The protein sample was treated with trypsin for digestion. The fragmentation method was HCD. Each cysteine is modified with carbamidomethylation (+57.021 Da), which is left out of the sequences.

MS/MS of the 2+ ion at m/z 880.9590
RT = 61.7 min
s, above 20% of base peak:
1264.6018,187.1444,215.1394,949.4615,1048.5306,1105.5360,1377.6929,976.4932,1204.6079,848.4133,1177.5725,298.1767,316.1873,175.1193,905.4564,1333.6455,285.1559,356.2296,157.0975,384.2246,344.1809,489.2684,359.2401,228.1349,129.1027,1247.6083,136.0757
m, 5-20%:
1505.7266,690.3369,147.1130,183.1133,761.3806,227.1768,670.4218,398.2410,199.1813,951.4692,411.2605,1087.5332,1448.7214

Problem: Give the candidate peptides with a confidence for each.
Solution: GVVGALSEVTSASEDALR
Conf.: 0.99
Close rivals: none

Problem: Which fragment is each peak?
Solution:
129.1027	a2
157.0975	b2
175.1193	y1
228.1349	internal VGA
356.2296	a5
359.2401	y3
384.2246	b5
690.3369	y6
761.3806	y7
848.4133	y8
949.4615	y9
1048.5306	y10
1177.5725	y11
1264.6018	y12
1377.6929	y13
1448.7214	y14
Probable co-eluting peptide: TITLEVEASDTIENVK, charge 2, m/z 881.46; its peaks: y1 147.1130, b2 215.1394, b3 316.1873, y4 489.2684, y8 905.4564, y9 976.4932, y10 1105.5360, y11 1204.6079, y12 1333.6455